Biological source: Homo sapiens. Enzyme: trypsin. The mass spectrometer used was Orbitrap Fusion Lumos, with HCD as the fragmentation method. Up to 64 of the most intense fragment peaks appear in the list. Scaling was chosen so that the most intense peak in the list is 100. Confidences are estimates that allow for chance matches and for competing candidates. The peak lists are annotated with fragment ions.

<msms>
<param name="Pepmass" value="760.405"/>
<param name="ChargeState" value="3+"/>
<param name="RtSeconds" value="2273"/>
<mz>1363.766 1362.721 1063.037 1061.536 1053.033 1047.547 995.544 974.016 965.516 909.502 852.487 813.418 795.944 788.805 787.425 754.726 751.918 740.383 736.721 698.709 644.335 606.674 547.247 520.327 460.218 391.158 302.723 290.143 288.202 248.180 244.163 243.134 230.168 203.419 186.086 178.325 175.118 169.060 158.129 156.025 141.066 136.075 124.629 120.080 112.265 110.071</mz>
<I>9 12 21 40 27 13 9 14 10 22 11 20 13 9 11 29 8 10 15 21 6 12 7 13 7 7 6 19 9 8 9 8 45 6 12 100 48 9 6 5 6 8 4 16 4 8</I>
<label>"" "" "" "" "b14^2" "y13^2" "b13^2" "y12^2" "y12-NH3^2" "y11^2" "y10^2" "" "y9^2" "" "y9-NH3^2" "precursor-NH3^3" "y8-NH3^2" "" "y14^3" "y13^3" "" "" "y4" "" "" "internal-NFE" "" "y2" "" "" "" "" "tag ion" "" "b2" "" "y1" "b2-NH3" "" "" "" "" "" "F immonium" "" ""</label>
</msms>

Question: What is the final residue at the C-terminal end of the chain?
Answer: Arginine [R].

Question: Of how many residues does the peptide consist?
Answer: It contains 15 residues.

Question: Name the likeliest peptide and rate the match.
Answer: ANFENLAK[TMT6plex]EK[TMT6plex]EQEDR
Confidence: very high, 99%